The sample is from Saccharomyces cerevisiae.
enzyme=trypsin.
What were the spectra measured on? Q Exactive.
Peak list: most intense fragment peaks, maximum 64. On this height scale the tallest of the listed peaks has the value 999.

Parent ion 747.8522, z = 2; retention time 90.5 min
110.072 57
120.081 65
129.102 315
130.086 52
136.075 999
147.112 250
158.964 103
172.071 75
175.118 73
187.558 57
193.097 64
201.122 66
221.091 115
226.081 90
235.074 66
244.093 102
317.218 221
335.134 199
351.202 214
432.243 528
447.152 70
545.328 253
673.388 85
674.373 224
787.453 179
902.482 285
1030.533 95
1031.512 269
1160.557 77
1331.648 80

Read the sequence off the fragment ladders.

Neutral precursor mass: 1493.690 Da, from m/z 747.8522 at charge 2+.

For the y series, read from the C-terminus and start from water plus a proton (19.018):
y1 147.112: +128.094 = K
y3 317.218: +170.106 = maybe A + V, or G + L/I; order not shown
y4 432.243: +115.025 = perhaps D
y5 545.328: +113.085 = L/I
y6 674.373: +129.045 = E
y7 787.453: +113.080 = L/I
y8 902.482: +115.029 = D
y9 1031.512: +129.030 = E
y10 1160.557: +129.045 = E
Remainder from the last y ion to MH+: 334.14 = an unread stretch

For the b series, read from the N-terminus and start from a proton (1.007):
b2 221.091: +220.084 = maybe G + Y; order not shown
b3 335.134: +114.043 = N

Combined: [220.084]NEEDLEL[115.025][170.106]K. These steps give only the mass of each gap. L stands for leucine or isoleucine, which have the same mass.

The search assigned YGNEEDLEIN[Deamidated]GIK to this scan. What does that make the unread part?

Gap 220.084 -> YG (220.085)
Gap 115.025 -> N[Deamidated] (115.027)
Gap 170.106 -> GI (170.106)
Total: 1493.689 Da calculated, 1493.690 Da from the precursor.

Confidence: 99%
Fragment assignments: 147.112 [y1 +K] | 317.218 [y3 +GI] | 432.243 [y4 +N[Deamidated]] | 545.328 [y5 +I] | 674.373 [y6 +E] | 787.453 [y7 +L] | 902.482 [y8 +D] | 1031.512 [y9 +E] | 1160.557 [y10 +E] | 221.091 [b2 +YG] | 335.134 [b3 +N] | 129.102 [y1-18] | 130.086 [y1-17] | 447.152 [b4-17] | 193.097 [a2] | 172.071 [internal GN] | 226.081 [internal NE-18] | 244.093 [internal NE] | 136.075 [imm Y]